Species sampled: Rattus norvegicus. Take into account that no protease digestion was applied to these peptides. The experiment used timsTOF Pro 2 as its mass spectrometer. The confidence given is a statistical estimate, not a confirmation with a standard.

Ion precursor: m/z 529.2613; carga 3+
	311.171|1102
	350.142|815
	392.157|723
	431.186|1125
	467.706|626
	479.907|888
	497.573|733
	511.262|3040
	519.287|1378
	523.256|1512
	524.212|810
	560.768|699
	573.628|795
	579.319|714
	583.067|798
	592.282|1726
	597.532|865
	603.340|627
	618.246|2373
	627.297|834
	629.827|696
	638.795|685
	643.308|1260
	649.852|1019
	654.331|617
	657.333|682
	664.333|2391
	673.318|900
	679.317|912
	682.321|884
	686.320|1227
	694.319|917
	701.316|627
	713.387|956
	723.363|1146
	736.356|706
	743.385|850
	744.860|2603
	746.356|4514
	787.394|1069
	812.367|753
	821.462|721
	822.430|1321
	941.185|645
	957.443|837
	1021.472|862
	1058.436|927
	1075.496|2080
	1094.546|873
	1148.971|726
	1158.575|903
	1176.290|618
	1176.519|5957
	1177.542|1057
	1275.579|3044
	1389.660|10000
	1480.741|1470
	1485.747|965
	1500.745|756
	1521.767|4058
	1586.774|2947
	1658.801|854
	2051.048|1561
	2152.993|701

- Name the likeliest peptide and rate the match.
  PVNVTTEVKSVEM[+15.9949]H [secure, 99%]

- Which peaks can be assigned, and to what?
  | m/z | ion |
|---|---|
| 311.171 | b(3) |
| 511.262 | b(5) |
| 519.287 | b(10)-18^2 |
| 523.256 | parent-18^3 |
| 618.246 | y(5) |
| 629.827 | y(11)-17^2 |
| 686.320 | y(12)-18^2 |
| 723.363 | b(7)-18 |
| 736.356 | y(13)-17^2 |
| 744.860 | y(13)^2 |
| 746.356 | y(6) |
| 822.430 | b(8)-18 |
| 957.443 | y(8)-17 |
| 1058.436 | y(9)-17 |
| 1075.496 | y(9) |
| 1158.575 | y(10)-18 |
| 1176.519 | y(10) |
| 1177.542 | y(10) isotope |
| 1275.579 | y(11) |
| 1389.660 | y(12) |

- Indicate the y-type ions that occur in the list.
  y5, y6, y9, y10, y11, y12 and y13.

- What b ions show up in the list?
  b3 and b5.

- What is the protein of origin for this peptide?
  Elongation factor 1-alpha 1 (Eef1a1, P62630), residues 282 to 295 (other genes whose proteins hold it: 4).

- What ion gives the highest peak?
  Ion y(12) is the peak at m/z 1389.660: the last 12 residues (NVTTEVKSVEMH), charge 1+.